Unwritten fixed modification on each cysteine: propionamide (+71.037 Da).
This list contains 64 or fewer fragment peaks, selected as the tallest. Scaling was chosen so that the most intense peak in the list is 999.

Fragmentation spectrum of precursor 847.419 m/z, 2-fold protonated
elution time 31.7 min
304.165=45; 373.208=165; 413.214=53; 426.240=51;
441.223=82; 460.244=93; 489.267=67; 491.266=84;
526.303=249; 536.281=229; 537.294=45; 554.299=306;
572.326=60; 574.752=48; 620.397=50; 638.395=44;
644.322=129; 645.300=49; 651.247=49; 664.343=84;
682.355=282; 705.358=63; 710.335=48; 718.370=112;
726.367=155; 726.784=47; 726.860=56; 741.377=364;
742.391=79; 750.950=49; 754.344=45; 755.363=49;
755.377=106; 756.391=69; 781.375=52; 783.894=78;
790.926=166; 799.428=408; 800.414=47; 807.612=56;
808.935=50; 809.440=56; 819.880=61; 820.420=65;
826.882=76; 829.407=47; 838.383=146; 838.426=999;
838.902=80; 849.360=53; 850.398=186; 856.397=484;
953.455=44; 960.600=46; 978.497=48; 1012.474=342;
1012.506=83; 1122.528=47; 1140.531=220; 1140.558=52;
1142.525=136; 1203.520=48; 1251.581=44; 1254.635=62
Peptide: AGGGPTLQCPPPSSPEK
Probability: 0.99
Lower-ranked matches: nothing close
Modifications: only the fixed ones
Elemental formula: C72H116N20O25S
Theoretical neutral mass: 1692.8141 Da
Bond coverage: 8 of 16
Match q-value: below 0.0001
Taxon: Homo sapiens
Measured neutral mass: 1692.823 Da
Annotation: 373.208 = y3, 460.244 = y4, 536.281 = b7-H2O, 554.299 = b7, 644.322 = y6, 664.343 = b8-H2O, 682.355 = b8, 726.367 = y13++, 741.377 = y7, 820.420 = y8-H2O, 838.383 = b9-H2O, 838.426 = y8, 838.902 = precursor-NH3++, 856.397 = b9, 953.455 = b10, 1012.474 = y9, 1122.528 = y10-H2O, 1140.531 = y10

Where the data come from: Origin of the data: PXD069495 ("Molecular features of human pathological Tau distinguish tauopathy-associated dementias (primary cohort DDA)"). The sample derives from Homo sapiens. Sample details: material: cerebral cortex; clinical group: chronic traumatic encephalopathy; extract: sarkosyl-insoluble fraction. Protein cleavage by trypsin. The experiment used timsTOF Pro as its mass spectrometer.